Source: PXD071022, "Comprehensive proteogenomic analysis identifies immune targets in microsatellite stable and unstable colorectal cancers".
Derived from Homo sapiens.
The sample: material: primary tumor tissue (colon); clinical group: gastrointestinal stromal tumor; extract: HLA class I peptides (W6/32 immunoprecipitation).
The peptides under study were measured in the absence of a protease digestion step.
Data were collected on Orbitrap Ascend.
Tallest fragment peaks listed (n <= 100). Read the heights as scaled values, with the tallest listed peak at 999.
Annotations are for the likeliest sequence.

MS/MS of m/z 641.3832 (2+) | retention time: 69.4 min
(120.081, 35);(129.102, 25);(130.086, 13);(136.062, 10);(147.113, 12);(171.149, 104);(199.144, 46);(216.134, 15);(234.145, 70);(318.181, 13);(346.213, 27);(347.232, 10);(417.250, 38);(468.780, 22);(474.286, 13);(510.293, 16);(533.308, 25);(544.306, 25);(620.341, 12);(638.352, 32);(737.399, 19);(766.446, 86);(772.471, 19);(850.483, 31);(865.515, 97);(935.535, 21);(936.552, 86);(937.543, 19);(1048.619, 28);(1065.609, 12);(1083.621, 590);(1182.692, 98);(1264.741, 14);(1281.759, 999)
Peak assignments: 1281.759: prec | 1083.621: y9 | 171.149: a2 | 1182.692: y10 | 865.515: y7 | 766.446: y6 | 936.552: y8 | 234.145: y2 | 199.144: b2 | 417.250: b4 | 120.081: imm F | 638.352: y5 | 1048.619: b9 | 346.213: b3 | 129.102: y1-H2O | 533.308: y9-H2O++ | 468.780: y8++ | 935.535: b8 | 772.471: b7 | 510.293: y4 | 216.134: y2-H2O | 130.086: y1-NH3 | 318.181: int VFA | 147.113: y1 | 1065.609: y9-H2O | 620.341: y5-H2O | 347.232: y3
Possible peptides: {"VVFAVKQYISK": 0.99}
Modified residues: none
Precursor error: +2.0 ppm
Intensity explained: 95%
Cleavages seen: 10 of 10
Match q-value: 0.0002
Protein's organism: Homo sapiens
Neutral mass: 1280.752 Da